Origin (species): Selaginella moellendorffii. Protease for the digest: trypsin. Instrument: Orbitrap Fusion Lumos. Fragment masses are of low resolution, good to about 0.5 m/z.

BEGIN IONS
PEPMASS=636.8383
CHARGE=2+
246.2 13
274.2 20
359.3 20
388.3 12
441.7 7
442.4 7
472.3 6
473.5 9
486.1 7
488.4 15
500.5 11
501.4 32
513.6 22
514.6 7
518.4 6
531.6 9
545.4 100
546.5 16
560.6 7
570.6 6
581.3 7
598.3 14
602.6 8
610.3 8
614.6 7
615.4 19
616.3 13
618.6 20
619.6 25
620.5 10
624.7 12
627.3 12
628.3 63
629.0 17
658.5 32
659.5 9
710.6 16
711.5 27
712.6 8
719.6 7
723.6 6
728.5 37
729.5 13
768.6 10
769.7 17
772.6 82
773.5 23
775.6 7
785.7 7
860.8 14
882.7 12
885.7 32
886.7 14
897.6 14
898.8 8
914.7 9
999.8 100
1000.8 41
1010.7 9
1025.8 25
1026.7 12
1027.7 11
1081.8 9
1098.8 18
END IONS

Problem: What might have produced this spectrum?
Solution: SWNLNLGELAR
Estimated confidence: 0.99
Other possibilities: n/a

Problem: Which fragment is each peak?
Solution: y2 or a2 (246.2); b2 (274.2); y3 (359.3); b3 (388.3); a4 (473.5); y4 (488.4); y9(2+) (500.5); b4 (501.4); y5 (545.4); y5 13C (546.5); b5-NH3 (598.3); b5 (615.4); precursor-H2O(2+) (628.3); y6 (658.5); y6 13C (659.5); b6-H2O (710.6); b6-NH3 (711.5); b6-NH3 13C (712.6); b6 (728.5); b6 13C (729.5); y7 (772.6); y7 13C (773.5); y8 (885.7); y8 13C (886.7); b8 (914.7); y9 (999.8); y9 13C (1000.8); b9-NH3 (1010.7)